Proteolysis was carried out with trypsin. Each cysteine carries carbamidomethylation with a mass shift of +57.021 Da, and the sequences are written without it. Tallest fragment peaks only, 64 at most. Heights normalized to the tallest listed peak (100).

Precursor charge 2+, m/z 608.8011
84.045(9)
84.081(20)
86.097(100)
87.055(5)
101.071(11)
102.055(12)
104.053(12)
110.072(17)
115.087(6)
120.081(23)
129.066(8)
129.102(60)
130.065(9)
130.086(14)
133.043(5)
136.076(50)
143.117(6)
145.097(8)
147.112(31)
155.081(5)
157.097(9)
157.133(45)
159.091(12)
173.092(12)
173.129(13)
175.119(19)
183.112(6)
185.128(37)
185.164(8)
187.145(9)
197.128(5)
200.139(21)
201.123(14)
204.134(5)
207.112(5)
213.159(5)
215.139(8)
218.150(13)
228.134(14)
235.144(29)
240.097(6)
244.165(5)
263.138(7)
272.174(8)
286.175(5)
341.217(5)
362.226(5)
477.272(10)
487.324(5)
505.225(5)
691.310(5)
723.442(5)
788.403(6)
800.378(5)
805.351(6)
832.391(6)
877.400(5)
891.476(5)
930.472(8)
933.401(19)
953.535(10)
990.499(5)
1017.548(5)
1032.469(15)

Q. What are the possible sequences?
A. AIVGANWGDEGK - 99%

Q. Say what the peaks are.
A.
y1	147.112
y2	204.134
y5	505.225
y6	691.310
y7	805.351
y9	933.401
y10	1032.469
b2	185.128
b4	341.217
y1-H2O	129.102
y1-NH3	130.086
a2	157.133
int. VGA	228.134
E-H2O immonium	84.045
K-NH3 immonium	84.081
L/I immonium	86.097
N immonium	87.055
E immonium	102.055
W immonium	159.091

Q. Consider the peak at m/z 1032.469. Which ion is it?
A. It is y10 at m/z 1032.469: the last 10 residues (VGANWGDEGK), charge 1+.

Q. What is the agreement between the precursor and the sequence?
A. The error is -0.6 ppm relative to the theoretical m/z of 608.8015.

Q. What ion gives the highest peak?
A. m/z 86.097: L/I immonium, the immonium ion of leucine or isoleucine.